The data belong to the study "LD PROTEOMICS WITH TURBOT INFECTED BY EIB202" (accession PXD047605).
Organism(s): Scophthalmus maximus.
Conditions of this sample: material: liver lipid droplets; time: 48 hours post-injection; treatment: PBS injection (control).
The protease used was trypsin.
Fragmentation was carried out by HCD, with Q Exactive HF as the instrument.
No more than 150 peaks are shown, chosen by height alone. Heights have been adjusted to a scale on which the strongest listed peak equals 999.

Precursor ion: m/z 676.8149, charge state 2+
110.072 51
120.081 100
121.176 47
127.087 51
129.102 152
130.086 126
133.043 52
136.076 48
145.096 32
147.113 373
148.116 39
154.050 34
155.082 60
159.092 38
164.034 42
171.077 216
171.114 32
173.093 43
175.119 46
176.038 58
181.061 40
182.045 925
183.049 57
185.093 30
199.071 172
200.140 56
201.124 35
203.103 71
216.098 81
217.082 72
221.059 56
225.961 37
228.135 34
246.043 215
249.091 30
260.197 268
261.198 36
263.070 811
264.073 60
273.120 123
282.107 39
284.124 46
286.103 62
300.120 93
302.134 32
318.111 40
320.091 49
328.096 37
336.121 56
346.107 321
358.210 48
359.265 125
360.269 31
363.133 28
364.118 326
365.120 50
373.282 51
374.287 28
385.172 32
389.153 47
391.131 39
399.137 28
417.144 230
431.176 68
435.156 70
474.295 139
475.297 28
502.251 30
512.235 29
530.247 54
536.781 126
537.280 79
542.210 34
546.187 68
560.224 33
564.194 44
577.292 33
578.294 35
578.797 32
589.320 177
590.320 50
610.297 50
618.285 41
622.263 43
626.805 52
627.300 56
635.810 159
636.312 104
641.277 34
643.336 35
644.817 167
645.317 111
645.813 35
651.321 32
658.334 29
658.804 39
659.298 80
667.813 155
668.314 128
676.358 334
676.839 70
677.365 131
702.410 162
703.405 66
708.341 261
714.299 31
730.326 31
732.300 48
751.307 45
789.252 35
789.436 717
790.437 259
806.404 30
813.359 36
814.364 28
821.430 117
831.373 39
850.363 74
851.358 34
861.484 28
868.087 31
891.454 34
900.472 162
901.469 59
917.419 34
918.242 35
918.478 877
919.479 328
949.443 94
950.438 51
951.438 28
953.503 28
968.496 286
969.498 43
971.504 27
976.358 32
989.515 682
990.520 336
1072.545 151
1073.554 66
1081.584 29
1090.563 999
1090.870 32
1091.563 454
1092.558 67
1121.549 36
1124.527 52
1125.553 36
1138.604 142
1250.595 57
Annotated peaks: 147.113 = y1+ +K, 260.197 = y2+ +L, 359.265 = y3+ +V, 474.295 = y4+ +D, 589.320 = y5+ +D, 702.410 = y6+ +L, 789.436 = y7+ +S, 918.478 = y8+ +E, 989.515 = y9+ +A, 1090.563 = y10+ +T, 263.070 = b2+ +DM[Oxidation], 364.118 = b3+ +T, 435.156 = b4+ +A, 564.194 = b5+ +E, 129.102 = y1-H2O+, 130.086 = y1-NH3+, 900.472 = y8-H2O+, 971.504 = y9-H2O+, 1072.545 = y10-H2O+, 536.781 = y10-H2O++, 610.297 = y11-H2O++, 199.071 = b2-CH4SO+, 300.120 = b3-CH4SO+, 346.107 = b3-H2O+, 417.144 = b4-H2O+, 546.187 = b5-H2O+, 976.358 = b9-H2O+, 336.121 = a3+, 644.817 = p-CH4SO++, 667.813 = p-H2O++, 145.096 = int TA-CO, 155.082 = int TA-H2O, 173.093 = int TA, 201.124 = int SL, 217.082 = int ES, 249.091 = int M[Oxidation]T, 284.124 = int TAE-H2O, 302.134 = int TAE, 431.176 = int SLDD, 148.116 = y1+ 13C, 261.198 = y2+ 13C, 264.073 = b2+ 13C, 360.269 = y3+ 13C, 365.120 = b3+ 13C, 475.297 = y4+ 13C, 590.320 = y5+ 13C, 645.317 = p-CH4SO++ 13C, 645.813 = p-CH4SO++ 13C2, 668.314 = p-H2O++ 13C, 790.437 = y7+ 13C, 901.469 = y8-H2O+ 13C, 919.479 = y8+ 13C, 990.520 = y9+ 13C, 1073.554 = y10-H2O+ 13C, 1091.563 = y10+ 13C, 1092.558 = y10+ 13C2
Best hit: DM[Oxidation]TAESLDDVLK
How sure: 99%
PTMs: oxidation on M2
Chemical formula: C55H93N13O24S
Calculated monoisotopic mass: 1351.6177 Da
Error: -1.8 ppm
Intensity explained: 61%
Cleavages seen: 10 of 11
Precursor neutral mass: 1351.615 Da
Likely co-fragmented peptide: SQGIFIGGGNTFR, charge 2, m/z 677.35; its peaks: 175.119 = y1+, 216.098 = b2+, 273.120 = b3+, 537.280 = y4+, 651.321 = y6+, 708.341 = y7+, 821.430 = y8+, 968.496 = y9+, 1081.584 = y10+, 1138.604 = y11+